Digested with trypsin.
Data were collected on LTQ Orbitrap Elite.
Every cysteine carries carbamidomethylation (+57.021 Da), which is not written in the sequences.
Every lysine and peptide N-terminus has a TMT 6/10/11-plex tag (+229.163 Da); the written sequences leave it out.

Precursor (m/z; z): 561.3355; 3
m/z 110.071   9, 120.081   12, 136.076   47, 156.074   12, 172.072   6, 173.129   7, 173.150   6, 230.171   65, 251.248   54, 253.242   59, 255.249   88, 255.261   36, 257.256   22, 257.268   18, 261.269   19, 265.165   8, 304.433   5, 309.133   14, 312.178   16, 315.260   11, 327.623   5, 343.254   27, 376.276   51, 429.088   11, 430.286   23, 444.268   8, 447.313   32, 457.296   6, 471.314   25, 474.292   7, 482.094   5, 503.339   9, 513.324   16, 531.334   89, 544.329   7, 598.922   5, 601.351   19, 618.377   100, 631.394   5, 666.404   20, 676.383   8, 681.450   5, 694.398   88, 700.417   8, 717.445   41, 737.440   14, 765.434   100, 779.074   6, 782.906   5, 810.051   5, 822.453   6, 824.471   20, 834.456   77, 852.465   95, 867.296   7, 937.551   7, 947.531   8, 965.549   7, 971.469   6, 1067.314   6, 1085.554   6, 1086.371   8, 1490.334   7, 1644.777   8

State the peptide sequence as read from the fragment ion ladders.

The precursor ion at m/z 561.3355 carries charge 3+, so its neutral mass is 1680.985 Da.

y-ion series, C-terminus onward, starting at 19.018 (water plus a proton):
y1 376.276: +357.258 = K(+229.16)
y2 447.313: +71.037 = A
y4 618.377: +171.064 = a gap that may be G + N (this step gives no order)
y5 717.445: +99.068 = V
Mass difference, last y ion to MH+: 964.55 = a gap, not read here

b series read N-terminus first; origin at a proton (1.007):
b1 343.254: +342.247 = L/I with the terminal +229.16
b2 430.286: +87.032 = S
b3 531.334: +101.048 = T
b4 694.398: +163.064 = Y
b5 765.434: +71.036 = A
b6 852.465: +87.031 = S
b7 965.549: +113.084 = L/I

The steps fix LSTYASLV{171.064}AK, where a mass stands for residues that they leave open. Leu and Ile weigh the same, so both are written L.

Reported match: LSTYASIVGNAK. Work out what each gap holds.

GN weighs 171.064, for the gap of 171.064.
The peptide's calculated mass is 1680.982 Da.

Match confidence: very strong, 99%
Fragment ions:
376.276 → y1 +K
447.313 → y2 +A
618.377 → y4 +GN
717.445 → y5 +V
343.254 → b1 +L
430.286 → b2 +S
531.334 → b3 +T
694.398 → b4 +Y
765.434 → b5 +A
852.465 → b6 +S
965.549 → b7 +I
544.329 → y3-NH3
601.351 → y4-NH3
700.417 → y5-NH3
513.324 → b3-H2O
676.383 → b4-H2O
834.456 → b6-H2O
947.531 → b7-H2O
315.260 → a1
503.339 → a3
666.404 → a4
737.440 → a5
824.471 → a6
937.551 → a7
172.072 → int GN
136.076 → immonium Y
230.171 → whole tag